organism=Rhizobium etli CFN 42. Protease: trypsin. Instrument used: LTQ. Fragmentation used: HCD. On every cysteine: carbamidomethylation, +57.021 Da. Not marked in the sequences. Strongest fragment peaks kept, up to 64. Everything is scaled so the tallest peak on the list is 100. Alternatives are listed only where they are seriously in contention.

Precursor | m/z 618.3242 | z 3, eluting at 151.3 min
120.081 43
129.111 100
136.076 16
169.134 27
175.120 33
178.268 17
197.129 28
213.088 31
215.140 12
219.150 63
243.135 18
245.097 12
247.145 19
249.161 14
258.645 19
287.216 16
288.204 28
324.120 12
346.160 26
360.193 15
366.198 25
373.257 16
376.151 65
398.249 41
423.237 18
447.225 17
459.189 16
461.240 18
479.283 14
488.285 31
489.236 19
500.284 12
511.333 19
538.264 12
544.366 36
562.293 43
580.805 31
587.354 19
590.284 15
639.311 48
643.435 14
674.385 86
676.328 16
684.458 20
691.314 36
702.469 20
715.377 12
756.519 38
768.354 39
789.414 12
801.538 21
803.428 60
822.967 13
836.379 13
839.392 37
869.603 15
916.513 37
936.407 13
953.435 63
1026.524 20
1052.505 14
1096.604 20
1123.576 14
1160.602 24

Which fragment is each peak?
{"imm F": 120.081, "imm Y": 136.076, "y1": 175.120, "a2": 219.150, "b2": 247.145, "int(PVY)": 360.193, "y3": 373.257, "int(PVYS)": 447.225, "y4": 488.285, "y10^2+": 580.805, "y5": 587.354, "y6": 674.385, "int(PVYSPM[+15.9949])": 691.314, "y7": 803.428, "y8": 916.513, "y10-CH4SO": 1096.604, "y10": 1160.602}

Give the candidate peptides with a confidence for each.
VFPVYSPM[+15.9949]IESVDVVR
Est. probability: 0.99

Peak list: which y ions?
y1, y3, y4, y5, y6, y7, y8 and y10.

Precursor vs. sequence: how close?
Calculated m/z: 618.3220; error: +3.6 ppm.

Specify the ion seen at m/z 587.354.
That's y5 at m/z 587.354, in other words the last 5 residues (VDVVR), charge 1+.